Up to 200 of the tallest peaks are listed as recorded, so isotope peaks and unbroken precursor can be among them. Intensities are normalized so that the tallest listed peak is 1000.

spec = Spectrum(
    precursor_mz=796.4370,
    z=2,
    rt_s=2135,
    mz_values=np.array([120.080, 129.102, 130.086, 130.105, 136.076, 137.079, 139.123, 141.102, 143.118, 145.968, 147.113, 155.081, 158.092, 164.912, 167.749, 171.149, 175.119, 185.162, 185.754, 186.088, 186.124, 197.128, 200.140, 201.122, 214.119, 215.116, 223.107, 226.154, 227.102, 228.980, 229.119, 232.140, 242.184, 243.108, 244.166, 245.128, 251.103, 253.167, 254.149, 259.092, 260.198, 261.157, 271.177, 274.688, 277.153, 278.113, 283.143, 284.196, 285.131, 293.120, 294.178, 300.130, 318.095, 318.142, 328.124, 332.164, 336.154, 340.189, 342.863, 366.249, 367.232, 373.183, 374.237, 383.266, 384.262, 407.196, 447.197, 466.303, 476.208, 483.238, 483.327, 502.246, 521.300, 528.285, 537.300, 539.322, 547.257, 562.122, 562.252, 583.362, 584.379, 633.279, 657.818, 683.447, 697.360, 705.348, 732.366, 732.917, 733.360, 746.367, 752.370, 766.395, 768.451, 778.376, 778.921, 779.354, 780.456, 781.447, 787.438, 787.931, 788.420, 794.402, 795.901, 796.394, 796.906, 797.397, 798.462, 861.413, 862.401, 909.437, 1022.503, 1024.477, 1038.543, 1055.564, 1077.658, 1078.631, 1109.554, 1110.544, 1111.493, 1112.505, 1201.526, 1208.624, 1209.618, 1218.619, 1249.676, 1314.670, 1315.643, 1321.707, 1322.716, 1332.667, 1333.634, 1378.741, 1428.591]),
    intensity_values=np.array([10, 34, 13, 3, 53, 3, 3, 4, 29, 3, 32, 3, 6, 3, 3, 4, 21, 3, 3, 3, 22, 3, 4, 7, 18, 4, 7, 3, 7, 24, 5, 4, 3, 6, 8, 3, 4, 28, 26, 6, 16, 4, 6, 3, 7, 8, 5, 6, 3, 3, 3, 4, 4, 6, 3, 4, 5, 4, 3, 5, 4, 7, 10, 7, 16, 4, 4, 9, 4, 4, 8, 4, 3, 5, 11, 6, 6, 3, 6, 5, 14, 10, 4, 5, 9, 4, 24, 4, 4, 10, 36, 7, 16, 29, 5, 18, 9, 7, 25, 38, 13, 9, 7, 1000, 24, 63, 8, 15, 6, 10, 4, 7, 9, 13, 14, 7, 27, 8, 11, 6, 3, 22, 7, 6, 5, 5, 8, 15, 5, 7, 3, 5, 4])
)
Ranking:
#1 QK(me)IVSIDQEYNLK, probability 90%
Elemental formula: C71H118N18O23; Calculated monoisotopic mass: 1590.8617 Da; Precursor mass error: -1.4 ppm; Bonds covered: 10 of 12; Observed mass: 1590.859 Da; Residues the ladder does not order: Q1-K2, Q8-E9
Peak identities:
y1-H2O 129.102
y1-NH3 130.086
y1-H2O 13C 130.105
imm(Y) 136.076
imm(Y) 13C 137.079
y1 147.113
internal-SI 201.122
internal-ID 229.119
y2-H2O 242.184
b2-H2O 253.167
b2-NH3 254.149
y2 260.198
b2 271.177
internal-YN 278.113
b3-H2O 366.249
b3-NH3 367.232
y3 374.237
b3 384.262
b4-NH3 466.303
b4 483.327
b9²⁺ 528.285
y4 537.300
b6 683.447
b7-H2O 780.456
b7-NH3 781.447
precursor-H2O²⁺ 787.438
precursor-NH3²⁺ 787.931
y6 794.402
b7 798.462
y7 909.437
y8 1022.503
b9-NH3 1038.543
b9 1055.564
y9 1109.554
y10 1208.624
y10 13C 1209.618
b10 1218.619
b11-H2O 1314.670
b11-NH3 1315.643
y11 1321.707
y11 13C 1322.716
b11 1332.667

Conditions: Conditions of this sample: organism: Metallosphaera javensis and Candidatus Micrarchaeota ARM-1; material: whole cells; treatment: co-culture with symbiont ARM-1. Proteins were cut into peptides with trypsin. Fragmentation by HCD; spectra measured on Orbitrap Exploris 480.